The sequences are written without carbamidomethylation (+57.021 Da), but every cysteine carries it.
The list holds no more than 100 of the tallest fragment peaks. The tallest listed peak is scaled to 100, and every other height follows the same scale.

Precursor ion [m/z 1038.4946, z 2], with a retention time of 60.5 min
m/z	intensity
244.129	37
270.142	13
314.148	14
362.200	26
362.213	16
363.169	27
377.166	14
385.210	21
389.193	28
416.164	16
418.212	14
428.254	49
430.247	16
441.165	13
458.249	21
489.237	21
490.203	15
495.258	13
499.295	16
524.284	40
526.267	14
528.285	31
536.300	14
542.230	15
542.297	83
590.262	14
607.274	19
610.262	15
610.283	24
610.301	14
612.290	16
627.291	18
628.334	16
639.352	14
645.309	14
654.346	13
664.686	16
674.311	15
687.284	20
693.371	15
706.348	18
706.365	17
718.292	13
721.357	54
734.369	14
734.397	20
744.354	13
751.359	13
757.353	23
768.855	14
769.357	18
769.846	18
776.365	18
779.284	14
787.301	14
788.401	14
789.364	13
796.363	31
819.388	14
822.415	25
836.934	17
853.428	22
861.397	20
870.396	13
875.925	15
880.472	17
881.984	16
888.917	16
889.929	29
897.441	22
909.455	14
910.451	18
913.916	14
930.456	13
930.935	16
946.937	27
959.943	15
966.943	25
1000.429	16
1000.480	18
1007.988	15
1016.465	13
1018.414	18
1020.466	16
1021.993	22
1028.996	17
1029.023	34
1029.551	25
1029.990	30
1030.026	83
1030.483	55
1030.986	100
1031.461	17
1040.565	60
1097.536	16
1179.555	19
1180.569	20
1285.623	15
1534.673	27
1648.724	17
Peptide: ALDKNPEEYYFNMVNTK - 99%
Mods: none
Molecular formula: C93H138N22O30S
Explained intensity: 26%
Residues the ladder does not order: A1-D3, N12-V14, N15-K17
Annotated peaks:
- y3 +NTK, 362.200
- y6 +NMV, 706.348
- y7 +F, 853.428
- y9 +YY, 1179.555
- y12 +PEE, 1534.673
- y13 +N, 1648.724
- y14++ +K, 888.917
- b4, 428.254
- b5 +N, 542.297
- b6 +P, 639.352
- b8 +EE, 897.441
- b10++ +YY, 612.290
- b5-H2O, 524.284
- b7-NH3, 751.359
- precursor-NH3++, 1029.990
- precursor-NH3++ isotope, 1030.483
- precursor-NH3++ 2nd isotope, 1030.986

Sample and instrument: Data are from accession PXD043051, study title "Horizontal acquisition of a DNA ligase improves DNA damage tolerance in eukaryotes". Organism of origin: Adineta vaga. Recorded for this sample: material: whole animal soluble protein extract. Proteins were proteolysed with trypsin. Measurements were performed with timsTOF Pro as the instrument.